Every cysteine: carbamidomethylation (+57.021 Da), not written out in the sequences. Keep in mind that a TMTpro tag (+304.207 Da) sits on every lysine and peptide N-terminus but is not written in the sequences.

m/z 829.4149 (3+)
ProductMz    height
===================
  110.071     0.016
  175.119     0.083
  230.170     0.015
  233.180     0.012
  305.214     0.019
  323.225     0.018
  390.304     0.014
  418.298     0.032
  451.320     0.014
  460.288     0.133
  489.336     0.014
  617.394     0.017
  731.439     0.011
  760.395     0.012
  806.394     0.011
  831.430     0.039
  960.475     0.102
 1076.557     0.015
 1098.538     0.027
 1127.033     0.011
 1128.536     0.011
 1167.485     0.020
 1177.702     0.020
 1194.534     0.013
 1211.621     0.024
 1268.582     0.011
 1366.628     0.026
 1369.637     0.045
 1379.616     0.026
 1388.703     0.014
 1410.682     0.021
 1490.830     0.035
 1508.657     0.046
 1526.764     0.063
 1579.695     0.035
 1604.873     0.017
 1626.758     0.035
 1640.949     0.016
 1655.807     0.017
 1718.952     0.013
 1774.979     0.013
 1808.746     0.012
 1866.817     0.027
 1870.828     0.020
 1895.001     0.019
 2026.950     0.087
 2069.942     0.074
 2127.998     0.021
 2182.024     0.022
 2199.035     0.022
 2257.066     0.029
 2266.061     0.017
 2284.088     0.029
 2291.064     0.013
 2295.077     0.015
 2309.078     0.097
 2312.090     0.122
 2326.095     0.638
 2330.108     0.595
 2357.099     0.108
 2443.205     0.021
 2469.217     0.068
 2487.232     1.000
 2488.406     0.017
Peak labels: 175.119 y1, 460.288 y4, 760.395 y7, 831.430 y8, 960.475 y9, 1388.703 y13, 1626.758 y15, 418.298 b1, 489.336 b2, 617.394 b3, 731.439 b4, 1098.538 b7, 1211.621 b8, 1526.764 b11, 1655.807 b12, 2026.950 b16, 2127.998 b17, 2199.035 b18, 2182.024 b18-NH3, 2295.077 b19-NH3, 390.304 a1, 305.214 intact tag
Sequences that fit:
* IAQNESELISDEAQGDTALR with a sodium ion in place of a proton (+21.982 Da); the site is not settled | 90%
Measured neutral mass: 2485.223 Da

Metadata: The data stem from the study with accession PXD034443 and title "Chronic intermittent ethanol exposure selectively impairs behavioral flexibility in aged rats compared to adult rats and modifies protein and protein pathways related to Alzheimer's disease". The sample material stems from Rattus norvegicus. Sample conditions: material: hippocampus; time: aged (70 weeks old at start); tmt mix: ethanol gavage and water gavage rats; fraction: 8. The protease here was trypsin. Spectrometer: Q Exactive HF.